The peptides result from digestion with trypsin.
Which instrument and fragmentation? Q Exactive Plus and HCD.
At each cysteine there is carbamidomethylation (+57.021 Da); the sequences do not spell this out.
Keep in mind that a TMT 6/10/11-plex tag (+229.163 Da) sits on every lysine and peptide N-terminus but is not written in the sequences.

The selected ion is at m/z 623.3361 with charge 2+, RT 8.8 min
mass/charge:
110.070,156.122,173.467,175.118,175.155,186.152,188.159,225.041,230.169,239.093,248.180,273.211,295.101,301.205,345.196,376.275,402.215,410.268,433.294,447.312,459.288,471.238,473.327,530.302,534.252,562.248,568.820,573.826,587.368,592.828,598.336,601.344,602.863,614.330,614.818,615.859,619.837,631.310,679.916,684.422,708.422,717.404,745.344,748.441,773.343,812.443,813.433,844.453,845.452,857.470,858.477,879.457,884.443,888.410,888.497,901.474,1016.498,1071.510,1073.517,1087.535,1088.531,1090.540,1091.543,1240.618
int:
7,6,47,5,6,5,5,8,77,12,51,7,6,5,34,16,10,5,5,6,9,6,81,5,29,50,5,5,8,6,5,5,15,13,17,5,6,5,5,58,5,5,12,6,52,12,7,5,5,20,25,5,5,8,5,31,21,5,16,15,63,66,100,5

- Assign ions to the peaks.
  m/z 230.17: tag ion
m/z 345.20: b1
m/z 376.28: y1
m/z 402.22: b2
m/z 473.33: y2
m/z 534.25: a3
m/z 562.25: b3
m/z 587.37: y3
m/z 614.33: prec-H2O++
m/z 614.82: prec-NH3++
m/z 684.42: y4
m/z 745.34: a5
m/z 773.34: b5
m/z 844.45: y5
m/z 845.45: y5 isotope
m/z 884.44: y6-NH3
m/z 901.47: y6

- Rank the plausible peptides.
  * DGCPNPK: 99%

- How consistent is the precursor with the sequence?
  A theoretical m/z of 623.3367 puts the error at -1.0 ppm.

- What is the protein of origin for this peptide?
  Crh-like protein (CTHT_0040700, G0SA20, Chaetomium thermophilum), residues 33 to 39.